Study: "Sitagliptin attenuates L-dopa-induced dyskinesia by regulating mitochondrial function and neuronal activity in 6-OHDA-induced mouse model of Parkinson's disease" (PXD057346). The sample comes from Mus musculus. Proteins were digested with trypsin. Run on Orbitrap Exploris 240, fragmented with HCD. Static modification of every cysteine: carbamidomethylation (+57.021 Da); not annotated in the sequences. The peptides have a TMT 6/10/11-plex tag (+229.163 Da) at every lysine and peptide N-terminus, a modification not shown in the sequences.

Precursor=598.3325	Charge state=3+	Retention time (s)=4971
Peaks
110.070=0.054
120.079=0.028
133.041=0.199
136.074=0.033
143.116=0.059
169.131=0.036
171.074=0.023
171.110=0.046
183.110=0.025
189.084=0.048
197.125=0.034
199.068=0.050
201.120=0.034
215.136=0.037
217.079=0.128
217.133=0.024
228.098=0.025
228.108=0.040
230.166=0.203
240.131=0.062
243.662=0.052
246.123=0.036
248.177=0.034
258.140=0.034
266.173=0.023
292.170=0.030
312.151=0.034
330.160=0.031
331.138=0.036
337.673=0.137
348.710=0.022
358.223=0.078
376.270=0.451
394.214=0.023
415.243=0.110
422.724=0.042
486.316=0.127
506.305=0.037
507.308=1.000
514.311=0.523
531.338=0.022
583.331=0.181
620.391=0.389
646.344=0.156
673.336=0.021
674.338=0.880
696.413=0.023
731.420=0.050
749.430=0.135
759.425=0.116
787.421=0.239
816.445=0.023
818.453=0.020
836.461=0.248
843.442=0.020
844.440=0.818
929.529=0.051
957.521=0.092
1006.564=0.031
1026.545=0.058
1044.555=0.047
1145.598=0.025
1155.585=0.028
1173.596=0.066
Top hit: QGVCIGLSEIMK (0.99)
PTMs: only the fixed ones
Theoretical neutral mass: 1791.9993 Da
Precursor mass error: -13.1 ppm
Share of listed intensity explained: 87%
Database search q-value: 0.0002
Precursor neutral mass: 1791.976 Da
Peaks accounted for:
376.270: y1 +K
507.308: y2 +M
620.391: y3 +I
749.430: y4 +E
836.461: y5 +S
1006.564: y7 +GL
358.223: b1 +Q
415.243: b2 +G
514.311: b3 +V
674.338: b4 +C
787.421: b5 +I
844.440: b6 +G
957.521: b7 +L
1044.555: b8 +S
1173.596: b9 +E
731.420: y4-18
818.453: y5-18
1026.545: b8-18
1155.585: b9-18
486.316: a3
646.344: a4
759.425: a5
816.445: a6
929.529: a7
1145.598: a9
143.116: internal IG-28
171.110: internal IG
183.110: internal LS-18
189.084: internal SE-28
199.068: internal SE-18
201.120: internal LS
217.079: internal SE
240.131: internal GLS-18
258.140: internal GLS
312.151: internal LSE-18
330.160: internal LSE
331.138: internal CIG
133.041: Imm-C(cam)
230.166: cleaved tag